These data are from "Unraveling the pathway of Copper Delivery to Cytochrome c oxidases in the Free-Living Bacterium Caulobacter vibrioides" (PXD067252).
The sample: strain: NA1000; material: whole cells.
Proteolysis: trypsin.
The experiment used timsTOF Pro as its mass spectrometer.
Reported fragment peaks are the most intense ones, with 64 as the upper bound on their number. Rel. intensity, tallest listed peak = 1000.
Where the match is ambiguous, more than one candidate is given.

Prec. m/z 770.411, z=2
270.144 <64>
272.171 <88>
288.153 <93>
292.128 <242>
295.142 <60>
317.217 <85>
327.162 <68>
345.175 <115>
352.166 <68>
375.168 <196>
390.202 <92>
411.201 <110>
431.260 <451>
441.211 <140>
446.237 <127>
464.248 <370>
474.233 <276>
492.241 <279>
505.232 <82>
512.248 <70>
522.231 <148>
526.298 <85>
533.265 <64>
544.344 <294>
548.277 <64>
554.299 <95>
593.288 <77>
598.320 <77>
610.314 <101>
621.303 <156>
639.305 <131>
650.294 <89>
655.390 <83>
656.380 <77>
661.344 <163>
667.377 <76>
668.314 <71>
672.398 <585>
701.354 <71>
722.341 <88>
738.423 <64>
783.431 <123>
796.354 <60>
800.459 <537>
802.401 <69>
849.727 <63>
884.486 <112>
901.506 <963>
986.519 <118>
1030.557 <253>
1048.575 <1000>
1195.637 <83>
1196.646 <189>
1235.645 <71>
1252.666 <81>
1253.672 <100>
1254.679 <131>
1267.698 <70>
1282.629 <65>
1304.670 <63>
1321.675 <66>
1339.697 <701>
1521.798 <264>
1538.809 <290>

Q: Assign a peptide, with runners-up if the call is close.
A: TVSGFFTQQLNGLK (very high, 99%)

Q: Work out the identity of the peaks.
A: 270.144 b(3)-18; 288.153 b(3); 292.128 internal SGF; 295.142 internal FF; 317.217 y(3); 327.162 b(4)-18; 345.175 b(4); 352.166 internal GFF; 431.260 y(4); 464.248 a(5); 474.233 b(5)-18; 492.241 b(5); 544.344 y(5); 598.320 y(10)(2+); 621.303 b(6)-18; 639.305 b(6); 661.344 y(12)-18(2+); 672.398 y(6); 722.341 b(7)-18; 783.431 y(7)-17; 800.459 y(7); 884.486 y(8)-17; 901.506 y(8); 1030.557 y(9)-18; 1048.575 y(9); 1195.637 y(10); 1235.645 y(11)-17; 1252.666 y(11); 1253.672 y(11) isotope; 1254.679 y(11) 2nd isotope; 1321.675 y(12)-18; 1339.697 y(12)

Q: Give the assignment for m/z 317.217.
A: m/z 317.217 represents y(3), namely the last 3 residues (GLK), charge 1+.

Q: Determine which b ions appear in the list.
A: b3, b4, b5 and b6.

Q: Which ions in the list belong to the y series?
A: y3, y4, y5, y6, y7, y8, y9, y10, y11 and y12.

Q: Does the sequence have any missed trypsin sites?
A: No missed cleavages.